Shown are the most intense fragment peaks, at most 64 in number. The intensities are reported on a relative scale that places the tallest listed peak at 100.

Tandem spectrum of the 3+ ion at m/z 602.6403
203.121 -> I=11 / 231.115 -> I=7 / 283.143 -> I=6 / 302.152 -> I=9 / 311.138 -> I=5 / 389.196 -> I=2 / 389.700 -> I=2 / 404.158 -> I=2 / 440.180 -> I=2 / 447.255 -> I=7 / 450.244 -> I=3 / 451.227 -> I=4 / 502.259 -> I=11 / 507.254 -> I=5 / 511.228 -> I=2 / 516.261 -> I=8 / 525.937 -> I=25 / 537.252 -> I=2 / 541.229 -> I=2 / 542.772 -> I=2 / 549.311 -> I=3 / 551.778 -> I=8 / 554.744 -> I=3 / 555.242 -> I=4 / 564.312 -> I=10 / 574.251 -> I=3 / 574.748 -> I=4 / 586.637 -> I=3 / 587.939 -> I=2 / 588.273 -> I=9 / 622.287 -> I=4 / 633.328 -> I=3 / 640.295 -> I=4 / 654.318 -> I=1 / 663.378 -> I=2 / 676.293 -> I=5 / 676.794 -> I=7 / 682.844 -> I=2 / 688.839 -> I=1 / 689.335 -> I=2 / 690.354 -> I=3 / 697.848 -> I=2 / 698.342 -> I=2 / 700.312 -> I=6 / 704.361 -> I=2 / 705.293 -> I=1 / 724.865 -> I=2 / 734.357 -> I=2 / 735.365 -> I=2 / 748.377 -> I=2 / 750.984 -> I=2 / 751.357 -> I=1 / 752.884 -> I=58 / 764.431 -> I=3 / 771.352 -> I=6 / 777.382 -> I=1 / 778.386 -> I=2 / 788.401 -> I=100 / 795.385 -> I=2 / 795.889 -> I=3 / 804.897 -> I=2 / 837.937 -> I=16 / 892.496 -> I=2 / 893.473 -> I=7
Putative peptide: MVAPVVDELAEEYKGR (confidence 0.90)
Modified residues: none
Chemical formula: C79H128N20O26S
Theoretical neutral mass: 1804.9029 Da
Precursor mass error: -2.1 ppm
Share of listed intensity explained: 56%
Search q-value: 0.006
Measured neutral mass: 1804.899 Da
Residues whose order the peaks leave open: V5-R16
Peaks accounted for:
203.121,a2
231.115,b2
302.152,b3
502.259,y13³⁺
525.937,y14³⁺
704.361,y12²⁺
752.884,y13²⁺
788.401,y14²⁺
837.937,y15²⁺

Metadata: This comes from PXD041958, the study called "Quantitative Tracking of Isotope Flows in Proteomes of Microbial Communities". Sample details: organism: acid mine drainage microbial community; material: biofilm; time: time point 0; setting: laboratory bioreactor, 40 °C, aerobic. The sample was digested using trypsin. Precursors were fragmented using CID; instrument: LTQ Orbitrap Velos.